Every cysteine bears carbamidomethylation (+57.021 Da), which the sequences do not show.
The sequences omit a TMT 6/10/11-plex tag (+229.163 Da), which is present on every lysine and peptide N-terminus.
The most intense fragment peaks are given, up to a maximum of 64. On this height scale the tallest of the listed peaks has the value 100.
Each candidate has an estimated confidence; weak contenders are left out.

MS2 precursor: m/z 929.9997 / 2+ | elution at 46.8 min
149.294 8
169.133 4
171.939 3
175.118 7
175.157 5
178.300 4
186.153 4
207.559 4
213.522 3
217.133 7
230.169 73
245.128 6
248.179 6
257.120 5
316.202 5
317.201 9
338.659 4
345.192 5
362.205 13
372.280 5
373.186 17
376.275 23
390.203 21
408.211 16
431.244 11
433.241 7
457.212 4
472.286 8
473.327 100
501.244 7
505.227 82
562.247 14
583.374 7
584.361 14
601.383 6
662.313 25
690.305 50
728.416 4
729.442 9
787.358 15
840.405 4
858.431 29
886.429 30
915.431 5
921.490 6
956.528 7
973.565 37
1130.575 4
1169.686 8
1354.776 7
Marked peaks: [(376.275, "y1 +K"), (473.327, "y2 +P"), (601.383, "y3 +Q"), (729.442, "y4 +Q"), (973.565, "y6 +PF"), (1169.686, "y8 +PV"), (1354.776, "y10 +GQ"), (390.203, "b1 +C"), (505.227, "b2 +N[Deamidated]"), (562.247, "b3 +G"), (690.305, "b4 +Q"), (787.358, "b5 +P"), (886.429, "b6 +V"), (583.374, "y3-H2O"), (584.361, "y3-NH3"), (956.528, "y6-NH3"), (362.205, "a1"), (662.313, "a4"), (858.431, "a6"), (921.490, "prec-NH3++"), (217.133, "int. PF-CO"), (245.128, "int. PF"), (373.186, "int. PFQ"), (501.244, "int. PFQQ"), (230.169, "cleaved tag")]
Possible identities:
1) CN[Deamidated]GQPVPFQQPK [very strong]
PTMs: deamidation on N2
Elemental formula: C77[13C]8H133N19[15N]2O23S
Calculated monoisotopic mass: 1857.9813 Da
Precursor error: +1.9 ppm
Residues the ladder does not order: P7-F8

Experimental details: Species in the dataset: Homo sapiens and Mus musculus. Sample details: method: TMT isobaric labelling, high pH reversed-phase fractionation, nanoLC-MS/MS DDA; fraction: fraction 11. Proteins were proteolysed with trypsin. The experiment used HCD for fragmentation.